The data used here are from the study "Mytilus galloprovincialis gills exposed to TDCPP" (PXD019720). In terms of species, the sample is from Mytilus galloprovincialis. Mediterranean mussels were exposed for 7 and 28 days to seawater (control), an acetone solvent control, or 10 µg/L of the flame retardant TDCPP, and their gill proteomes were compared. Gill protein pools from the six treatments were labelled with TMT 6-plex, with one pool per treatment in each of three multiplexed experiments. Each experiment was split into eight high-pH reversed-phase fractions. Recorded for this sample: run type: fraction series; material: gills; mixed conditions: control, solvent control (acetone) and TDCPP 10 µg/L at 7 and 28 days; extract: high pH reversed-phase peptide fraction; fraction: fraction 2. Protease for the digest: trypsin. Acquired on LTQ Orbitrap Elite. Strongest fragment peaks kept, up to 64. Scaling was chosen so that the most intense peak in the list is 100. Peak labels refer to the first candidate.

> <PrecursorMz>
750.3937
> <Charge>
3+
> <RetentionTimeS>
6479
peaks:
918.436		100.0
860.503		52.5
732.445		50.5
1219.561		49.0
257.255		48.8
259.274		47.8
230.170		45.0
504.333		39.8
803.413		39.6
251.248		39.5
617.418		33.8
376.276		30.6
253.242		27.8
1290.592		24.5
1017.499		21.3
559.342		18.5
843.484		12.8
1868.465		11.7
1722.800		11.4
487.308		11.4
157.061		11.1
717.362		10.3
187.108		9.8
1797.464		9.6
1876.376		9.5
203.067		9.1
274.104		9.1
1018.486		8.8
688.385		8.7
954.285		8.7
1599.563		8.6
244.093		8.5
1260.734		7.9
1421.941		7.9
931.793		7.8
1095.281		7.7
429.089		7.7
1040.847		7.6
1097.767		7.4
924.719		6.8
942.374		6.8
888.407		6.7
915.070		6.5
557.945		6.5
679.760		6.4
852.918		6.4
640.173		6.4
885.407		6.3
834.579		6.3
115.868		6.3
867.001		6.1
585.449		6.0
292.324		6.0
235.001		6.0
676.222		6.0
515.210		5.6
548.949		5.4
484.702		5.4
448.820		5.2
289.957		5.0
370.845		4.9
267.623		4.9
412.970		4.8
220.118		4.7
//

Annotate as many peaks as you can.
- y1 +K(tmt), 376.28
- y2 +Q, 504.33
- y3 +I, 617.42
- y4 +D, 732.45
- y5 +Q, 860.50
- b3 +SNK(tmt), 559.34
- b4 +E, 688.39
- b5 +D, 803.41
- b6 +D, 918.44
- b7 +V, 1017.50
- b9 +SD, 1219.56
- b10 +A, 1290.59
- y2-NH3, 487.31
- y5-NH3, 843.48
- internal-VS, 187.11
- internal-SD, 203.07
- internal-QD, 244.09
- internal-SDA, 274.10
- internal-K(tmt)EDD, 717.36
- whole tag, 230.17

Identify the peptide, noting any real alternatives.
SNK(tmt)EDDVSDAVQDIQK(tmt)
Match confidence: 0.99

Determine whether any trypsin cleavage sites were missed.
1 skipped, after K3.

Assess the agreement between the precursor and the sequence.
Taking 750.3936 as the calculated m/z, the error equals +0.2 ppm.